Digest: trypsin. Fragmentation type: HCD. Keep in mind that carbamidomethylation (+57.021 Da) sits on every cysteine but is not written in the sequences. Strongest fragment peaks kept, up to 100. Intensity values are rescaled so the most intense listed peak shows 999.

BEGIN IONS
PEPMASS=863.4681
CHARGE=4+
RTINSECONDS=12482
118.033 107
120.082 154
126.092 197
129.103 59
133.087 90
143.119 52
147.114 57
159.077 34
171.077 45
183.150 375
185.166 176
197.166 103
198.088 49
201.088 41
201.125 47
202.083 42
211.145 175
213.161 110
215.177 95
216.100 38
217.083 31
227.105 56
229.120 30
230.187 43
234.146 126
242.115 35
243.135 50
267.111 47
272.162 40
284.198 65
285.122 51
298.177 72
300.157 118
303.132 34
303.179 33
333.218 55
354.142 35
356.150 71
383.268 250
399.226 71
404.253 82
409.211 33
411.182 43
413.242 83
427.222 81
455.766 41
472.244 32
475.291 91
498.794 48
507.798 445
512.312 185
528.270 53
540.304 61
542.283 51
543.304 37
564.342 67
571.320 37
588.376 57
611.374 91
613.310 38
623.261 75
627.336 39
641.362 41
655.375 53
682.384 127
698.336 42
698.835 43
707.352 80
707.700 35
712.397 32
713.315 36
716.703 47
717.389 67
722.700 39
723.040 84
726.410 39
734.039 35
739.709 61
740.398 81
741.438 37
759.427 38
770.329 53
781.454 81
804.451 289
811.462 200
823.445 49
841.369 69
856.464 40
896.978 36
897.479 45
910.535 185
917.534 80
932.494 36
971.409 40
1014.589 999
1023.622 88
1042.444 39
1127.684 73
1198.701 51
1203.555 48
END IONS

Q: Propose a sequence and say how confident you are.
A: [Acetyl]-VLKEVEAVIPDHCIFASNTSALPISEIAAVSK [very strong, 98%]

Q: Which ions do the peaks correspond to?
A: 120.082 -> immonium F, 129.103 -> y1-H2O, 147.114 -> y1, 159.077 -> internal AS, 183.150 -> internal IP-CO, 185.166 -> internal VI-CO, 198.088 -> internal NT-H2O, 201.088 -> internal EA, 201.125 -> internal IS, 202.083 -> internal SN, 211.145 -> internal IP, 213.161 -> internal VI, 216.100 -> internal NT, 217.083 -> internal SE, 229.120 -> internal EV, 234.146 -> y2, 243.135 -> internal EI, 272.162 -> internal SAL, 284.198 -> internal AVI, 285.122 -> internal SNT-H2O, 298.177 -> internal PIS, 300.157 -> internal VEA, 303.132 -> internal SNT, 333.218 -> y3, 383.268 -> b3, 399.226 -> internal VEAV, 404.253 -> y4, 411.182 -> internal HCI, 413.242 -> internal EAVI, 427.222 -> internal PISE, 455.766 -> b8++, 475.291 -> y5, 498.794 -> y10-H2O++, 507.798 -> y10++, 512.312 -> b4, 540.304 -> internal PISEI, 564.342 -> y11++, 588.376 -> y6, 611.374 -> b5, 623.261 -> internal PDHCI, 722.700 -> b19+++, 723.040 -> b19+++ iso1, 770.329 -> internal PDHCIF, 804.451 -> y8, 811.462 -> b7, 823.445 -> b14++, 896.978 -> b15++, 897.479 -> b15++ iso1, 910.535 -> b8, 917.534 -> y9, 932.494 -> b16++, 1014.589 -> y10, 1023.622 -> b9, 1127.684 -> y11, 1198.701 -> y12